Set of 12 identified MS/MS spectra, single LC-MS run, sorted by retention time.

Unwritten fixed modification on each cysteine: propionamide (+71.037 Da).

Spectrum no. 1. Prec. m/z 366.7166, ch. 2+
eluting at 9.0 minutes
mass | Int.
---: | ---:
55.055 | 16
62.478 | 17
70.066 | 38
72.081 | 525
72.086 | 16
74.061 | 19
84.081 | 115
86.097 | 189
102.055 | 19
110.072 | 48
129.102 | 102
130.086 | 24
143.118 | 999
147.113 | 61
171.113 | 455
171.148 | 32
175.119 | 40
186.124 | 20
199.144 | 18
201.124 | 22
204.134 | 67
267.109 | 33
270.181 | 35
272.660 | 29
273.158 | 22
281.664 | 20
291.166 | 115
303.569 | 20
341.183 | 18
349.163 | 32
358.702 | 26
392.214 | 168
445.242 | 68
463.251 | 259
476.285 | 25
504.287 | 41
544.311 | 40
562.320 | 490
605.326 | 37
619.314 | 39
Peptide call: AVVATSGK, probability 0.99
Modifications: none | Molecular formula: C31H57N9O11 | Precursor error: +1.2 ppm | Matched intensity: 84% | Order taken from the database: A1-V2
Annotated peaks: 143.118 = a2; 72.081 = immonium V; 562.320 = y6; 171.113 = b2; 463.251 = y5; 392.214 = y4; 291.166 = y3; 84.081 = immonium K-NH3; 129.102 = y1-H2O; 445.242 = y5-H2O; 204.134 = y2; 147.113 = y1; 544.311 = y6-H2O; 270.181 = b3; 171.148 = VV-CO internal; 272.660 = y6-H2O++; 130.086 = y1-NH3; 273.158 = y3-H2O; 186.124 = y2-H2O; 281.664 = y6++; 74.061 = immonium T; 199.144 = VV internal

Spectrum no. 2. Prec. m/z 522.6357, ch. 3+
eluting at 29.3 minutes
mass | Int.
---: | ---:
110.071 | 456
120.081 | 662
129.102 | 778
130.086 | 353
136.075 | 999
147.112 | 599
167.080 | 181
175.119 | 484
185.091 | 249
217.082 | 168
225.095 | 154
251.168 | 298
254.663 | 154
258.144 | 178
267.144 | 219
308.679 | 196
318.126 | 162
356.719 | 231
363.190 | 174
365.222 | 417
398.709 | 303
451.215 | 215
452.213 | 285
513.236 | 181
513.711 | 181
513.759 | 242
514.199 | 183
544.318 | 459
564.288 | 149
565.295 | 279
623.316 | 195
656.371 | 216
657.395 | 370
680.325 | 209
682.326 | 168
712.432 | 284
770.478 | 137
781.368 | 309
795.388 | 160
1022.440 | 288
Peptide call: KLM[Oxidation]HQAALLGQALR, probability 0.90
Modifications: oxidation on M3 | Molecular formula: C68H120N22O18S | Precursor error: -1.2 ppm | Matched intensity: 20% | Order taken from the database: K1-A6, G10-L13
Annotated peaks: 175.119 = y1; 544.318 = y5; 110.071 = immonium H; 657.395 = y6; 398.709 = b7++; 363.190 = b6++; 770.478 = y7

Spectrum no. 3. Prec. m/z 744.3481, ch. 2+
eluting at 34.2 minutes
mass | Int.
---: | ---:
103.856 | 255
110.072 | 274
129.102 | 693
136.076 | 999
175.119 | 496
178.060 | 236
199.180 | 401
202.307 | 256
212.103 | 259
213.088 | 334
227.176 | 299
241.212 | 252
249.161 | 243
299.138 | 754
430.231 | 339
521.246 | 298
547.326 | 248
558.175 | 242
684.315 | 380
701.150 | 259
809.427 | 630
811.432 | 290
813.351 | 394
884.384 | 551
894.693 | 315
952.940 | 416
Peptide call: LIEM[Oxidation]TAEYACTR, probability 0.99
Modifications: oxidation on M4 | Molecular formula: C62H102N16O22S2 | Precursor error: +1.4 ppm | Matched intensity: 38% | Order taken from the database: E3-T5, A9-T11
Annotated peaks: 136.076 = immonium Y; 884.384 = y7; 175.119 = y1; 199.180 = a2; 813.351 = y6; 684.315 = y5; 227.176 = b2; 521.246 = y4

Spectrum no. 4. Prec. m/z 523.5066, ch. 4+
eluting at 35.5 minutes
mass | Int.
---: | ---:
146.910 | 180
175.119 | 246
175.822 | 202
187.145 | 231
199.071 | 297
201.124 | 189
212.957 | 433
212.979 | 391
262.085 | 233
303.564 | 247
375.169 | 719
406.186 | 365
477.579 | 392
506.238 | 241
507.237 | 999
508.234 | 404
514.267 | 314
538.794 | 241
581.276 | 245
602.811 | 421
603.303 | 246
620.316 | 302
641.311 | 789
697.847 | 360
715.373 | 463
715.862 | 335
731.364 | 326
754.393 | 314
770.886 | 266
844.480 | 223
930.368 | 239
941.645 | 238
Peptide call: M[Oxidation]NLASEPQEALHIGSAHNR, probability 0.90
Modifications: oxidation on M1 | Molecular formula: C86H139N29O30S | Precursor error: +0.5 ppm | Matched intensity: 31% | Order taken from the database: M1-N2, A4-E6, P7-Q8, E9-H12, G14-N18
Annotated peaks: 641.311 = y6; 375.169 = b3; 715.373 = y13++; 602.811 = y11++; 754.393 = y7; 770.886 = y14-H2O++; 175.119 = y1; 262.085 = b2

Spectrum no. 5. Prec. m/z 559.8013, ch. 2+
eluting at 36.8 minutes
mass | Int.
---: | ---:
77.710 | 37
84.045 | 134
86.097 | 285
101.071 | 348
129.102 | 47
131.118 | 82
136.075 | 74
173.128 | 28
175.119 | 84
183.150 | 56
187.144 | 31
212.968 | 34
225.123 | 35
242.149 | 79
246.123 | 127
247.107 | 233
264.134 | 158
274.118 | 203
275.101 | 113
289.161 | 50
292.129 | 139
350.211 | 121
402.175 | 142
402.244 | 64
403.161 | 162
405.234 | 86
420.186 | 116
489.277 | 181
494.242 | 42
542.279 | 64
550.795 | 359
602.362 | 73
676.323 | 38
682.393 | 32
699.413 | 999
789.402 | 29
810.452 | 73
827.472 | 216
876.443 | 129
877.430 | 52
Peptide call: QYQPLSLNR, probability 0.99
Modifications: none | Molecular formula: C49H79N15O15 | Precursor error: +0.0 ppm | Matched intensity: 79% | Order taken from the database: Q1-Y2
Annotated peaks: 699.413 = y6; 550.795 = p-H2O++; 101.071 = a1; 86.097 = immonium L/I; 827.472 = y7; 274.118 = b2-H2O; 489.277 = y4; 403.161 = b3-NH3; 264.134 = a2; 402.175 = b3-H2O; 292.129 = b2; 84.045 = immonium Q-NH3; 350.211 = y6++; 420.186 = b3; 275.101 = b2-NH3; 405.234 = y7-H2O++; 175.119 = y1; 136.075 = immonium Y; 810.452 = y7-NH3; 602.362 = y5; 402.244 = y3; 289.161 = y2; 682.393 = y6-NH3

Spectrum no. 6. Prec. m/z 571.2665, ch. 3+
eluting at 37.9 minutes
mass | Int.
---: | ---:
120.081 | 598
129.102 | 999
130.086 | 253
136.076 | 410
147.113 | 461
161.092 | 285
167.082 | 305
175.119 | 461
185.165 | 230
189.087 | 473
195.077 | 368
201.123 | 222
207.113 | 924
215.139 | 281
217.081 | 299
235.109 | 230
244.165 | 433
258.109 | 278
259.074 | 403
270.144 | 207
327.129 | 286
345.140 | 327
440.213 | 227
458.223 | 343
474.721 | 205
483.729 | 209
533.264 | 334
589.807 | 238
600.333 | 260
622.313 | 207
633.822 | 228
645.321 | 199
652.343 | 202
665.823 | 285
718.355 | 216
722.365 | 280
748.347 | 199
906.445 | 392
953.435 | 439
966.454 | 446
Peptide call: EM[Oxidation]EQIVEEEEKFR, probability 0.90
Modifications: oxidation on M2 | Molecular formula: C72H114N18O28S | Precursor error: +0.4 ppm | Matched intensity: 24% | Order taken from the database: E1-M2, E3-Q4, E7-F12
Annotated peaks: 120.081 = immonium F; 175.119 = y1; 966.454 = y7; 259.074 = b2-H2O; 533.264 = y8++; 589.807 = y9++; 718.355 = y11++; 483.729 = y7++; 474.721 = y7-H2O++; 645.321 = y10-NH3++

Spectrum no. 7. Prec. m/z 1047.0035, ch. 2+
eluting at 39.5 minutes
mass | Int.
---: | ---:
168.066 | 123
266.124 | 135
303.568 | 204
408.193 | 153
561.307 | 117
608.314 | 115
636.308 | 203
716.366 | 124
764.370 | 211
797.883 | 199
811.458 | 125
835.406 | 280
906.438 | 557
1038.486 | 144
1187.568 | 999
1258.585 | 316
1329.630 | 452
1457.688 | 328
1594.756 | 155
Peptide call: GAVEAAHQAAPGWMSQSPAAR, probability 0.90
Modifications: none | Molecular formula: C89H137N29O28S | Precursor error: +0.8 ppm | Matched intensity: 85% | Order taken from the database: G1-A6, P11-M14, S15-R21
Annotated peaks: 1187.568 = y11; 906.438 = b10; 1329.630 = y13; 1457.688 = y14; 1258.585 = y12; 835.406 = b9; 764.370 = b8; 636.308 = b7; 797.883 = y15++; 1594.756 = y15; 1038.486 = p-NH3++; 266.124 = HQ internal; 716.366 = y7; 608.314 = a7

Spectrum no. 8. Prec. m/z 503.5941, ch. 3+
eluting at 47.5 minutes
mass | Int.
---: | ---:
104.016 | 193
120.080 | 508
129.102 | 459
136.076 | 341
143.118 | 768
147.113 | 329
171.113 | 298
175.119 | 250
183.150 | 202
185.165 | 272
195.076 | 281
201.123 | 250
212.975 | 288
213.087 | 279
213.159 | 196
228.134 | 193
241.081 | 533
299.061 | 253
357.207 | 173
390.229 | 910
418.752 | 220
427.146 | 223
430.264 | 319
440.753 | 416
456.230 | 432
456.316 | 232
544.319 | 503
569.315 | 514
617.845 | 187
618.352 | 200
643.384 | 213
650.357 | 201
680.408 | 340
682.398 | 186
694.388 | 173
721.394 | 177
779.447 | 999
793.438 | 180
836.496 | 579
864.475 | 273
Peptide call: EEEGALTPLLSHGR, probability 0.90
Modifications: none | Molecular formula: C64H105N19O23 | Precursor error: -1.7 ppm | Matched intensity: 33% | Order taken from the database: E1-L6, S11-G13
Annotated peaks: 779.447 = y7; 390.229 = y7++; 241.081 = b2-H2O; 569.315 = y5; 456.230 = y4; 440.753 = y8++; 175.119 = y1; 427.146 = b4-H2O; 682.398 = y6

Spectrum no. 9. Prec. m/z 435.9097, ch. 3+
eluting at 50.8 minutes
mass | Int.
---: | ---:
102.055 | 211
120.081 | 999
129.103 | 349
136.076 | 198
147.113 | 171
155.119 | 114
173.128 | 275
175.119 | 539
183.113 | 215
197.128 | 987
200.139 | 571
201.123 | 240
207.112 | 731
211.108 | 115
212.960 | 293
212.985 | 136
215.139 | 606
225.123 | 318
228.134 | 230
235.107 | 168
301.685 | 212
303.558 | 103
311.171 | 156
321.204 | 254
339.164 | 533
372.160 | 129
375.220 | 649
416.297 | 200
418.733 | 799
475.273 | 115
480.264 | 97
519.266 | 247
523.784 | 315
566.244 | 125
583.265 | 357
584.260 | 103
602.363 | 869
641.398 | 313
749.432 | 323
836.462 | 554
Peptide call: ELNLSFGEIKR, probability 0.99
Modifications: none | Molecular formula: C58H96N16O18 | Precursor error: -1.2 ppm | Matched intensity: 69% | Order taken from the database: E1-N3, G7-E8, I9-K10
Annotated peaks: 120.081 = immonium F; 602.363 = y5; 418.733 = y7++; 207.112 = SF-CO internal; 375.220 = y6++; 215.139 = a2; 200.139 = y3-NH3++; 836.462 = y7; 175.119 = y1; 339.164 = b3-H2O; 749.432 = y6; 225.123 = b2-H2O; 523.784 = y9-NH3++; 173.128 = LS-CO internal; 201.123 = LS internal; 228.134 = LN internal; 183.113 = LS-H2O internal; 301.685 = y5++; 102.055 = a1; 416.297 = y3; 235.107 = SF internal; 475.273 = y8++

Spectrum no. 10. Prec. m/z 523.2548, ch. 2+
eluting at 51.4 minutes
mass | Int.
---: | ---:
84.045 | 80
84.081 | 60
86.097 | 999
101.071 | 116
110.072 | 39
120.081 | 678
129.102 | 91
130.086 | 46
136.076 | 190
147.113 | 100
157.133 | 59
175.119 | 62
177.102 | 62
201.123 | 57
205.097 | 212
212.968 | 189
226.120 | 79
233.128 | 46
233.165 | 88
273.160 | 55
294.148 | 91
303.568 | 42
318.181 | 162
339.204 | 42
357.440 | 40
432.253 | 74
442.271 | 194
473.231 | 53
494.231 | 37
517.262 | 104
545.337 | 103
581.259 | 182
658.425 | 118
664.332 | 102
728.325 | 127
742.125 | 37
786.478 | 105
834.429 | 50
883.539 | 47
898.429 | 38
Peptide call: FGLFSAEM[Oxidation]K, probability 0.99
Modifications: oxidation on M8 | Molecular formula: C48H72N10O14S | Precursor error: +0.0 ppm | Matched intensity: 64% | Order taken from the database: A6-E7
Annotated peaks: 86.097 = immonium L/I; 120.081 = immonium F; 205.097 = b2; 581.259 = y5; 318.181 = b3; 728.325 = y6; 517.262 = y5-CH4SO; 664.332 = y6-CH4SO; 147.113 = y1; 129.102 = y1-H2O; 294.148 = y2; 84.045 = immonium E-H2O; 177.102 = a2; 84.081 = immonium K-NH3; 834.429 = y8-CH4SO; 130.086 = y1-NH3; 898.429 = y8; 494.231 = y4
Probable co-eluting peptide: YPQLLSGIR (2+, m/z 523.80): 175.119 = y1; 432.253 = y4; 545.337 = y5; 658.425 = y6; 786.478 = y7; 883.539 = y8

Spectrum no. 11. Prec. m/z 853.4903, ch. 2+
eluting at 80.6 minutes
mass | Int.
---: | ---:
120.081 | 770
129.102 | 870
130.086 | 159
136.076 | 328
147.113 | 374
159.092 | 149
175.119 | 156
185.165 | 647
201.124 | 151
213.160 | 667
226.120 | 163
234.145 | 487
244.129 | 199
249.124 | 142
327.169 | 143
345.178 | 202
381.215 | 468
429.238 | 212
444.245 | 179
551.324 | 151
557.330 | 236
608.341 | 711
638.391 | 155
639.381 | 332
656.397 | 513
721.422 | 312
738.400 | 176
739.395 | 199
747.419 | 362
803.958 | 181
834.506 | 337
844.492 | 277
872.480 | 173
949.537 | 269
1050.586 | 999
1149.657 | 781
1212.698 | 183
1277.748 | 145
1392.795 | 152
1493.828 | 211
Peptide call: VLTDKVTDLLGGLFSK, probability 0.99
Modifications: none | Molecular formula: C78H132N18O24 | Precursor error: -0.1 ppm | Matched intensity: 91% | Order taken from the database: none
Annotated peaks: 1050.586 = y10; 129.102 = y1-H2O; 1149.657 = y11; 120.081 = immonium F; 608.341 = y6; 213.160 = b2; 185.165 = a2; 656.397 = b6; 234.145 = y2; 381.215 = y3; 147.113 = y1; 747.419 = y14++; 834.506 = y8; 639.381 = y12++; 721.422 = y7; 844.492 = p-H2O++; 949.537 = y9; 557.330 = b5; 429.238 = b4; 1493.828 = y14; 345.178 = TDK internal; 244.129 = DK internal; 1212.698 = b12; 803.958 = y15++; 444.245 = TDKV internal; 738.400 = y14-H2O++; 872.480 = b8; 130.086 = y1-NH3; 638.391 = b6-H2O; 1392.795 = y13; 551.324 = y5; 201.124 = VT internal; 1277.748 = y12; 327.169 = TDK-H2O internal

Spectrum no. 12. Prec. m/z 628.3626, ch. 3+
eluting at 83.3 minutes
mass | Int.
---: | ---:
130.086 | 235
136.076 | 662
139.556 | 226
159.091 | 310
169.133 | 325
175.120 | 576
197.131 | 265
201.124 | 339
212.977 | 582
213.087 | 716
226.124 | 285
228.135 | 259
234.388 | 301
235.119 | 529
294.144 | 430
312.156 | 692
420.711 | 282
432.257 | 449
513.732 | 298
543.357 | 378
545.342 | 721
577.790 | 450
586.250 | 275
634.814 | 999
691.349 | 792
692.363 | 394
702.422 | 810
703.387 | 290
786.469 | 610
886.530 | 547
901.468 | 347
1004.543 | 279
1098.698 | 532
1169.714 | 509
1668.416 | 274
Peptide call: DPVPAPHALVDLLLSVAR, probability 0.99
Modifications: none | Molecular formula: C86H143N23O24 | Precursor error: -0.9 ppm | Matched intensity: 50% | Order taken from the database: D1-P2, P4-A5, P6-H7, L9-V10, D11-L13, S15-A17
Annotated peaks: 702.422 = y13++; 545.342 = y5; 213.087 = b2; 312.156 = b3; 786.469 = y15++; 175.120 = y1; 886.530 = y8; 1098.698 = y10; 235.119 = PH internal; 1169.714 = y11; 432.257 = y4; 294.144 = b3-H2O; 201.124 = LS internal; 169.133 = PV-CO internal; 197.131 = PV internal

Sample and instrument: In terms of species, the sample is from Bos taurus. The sample: strain: German Holstein; material: kidney cortex and medulla; medium: total mixed ration, 15% crude protein. Digestion: trypsin. Instrument: Q Exactive HF.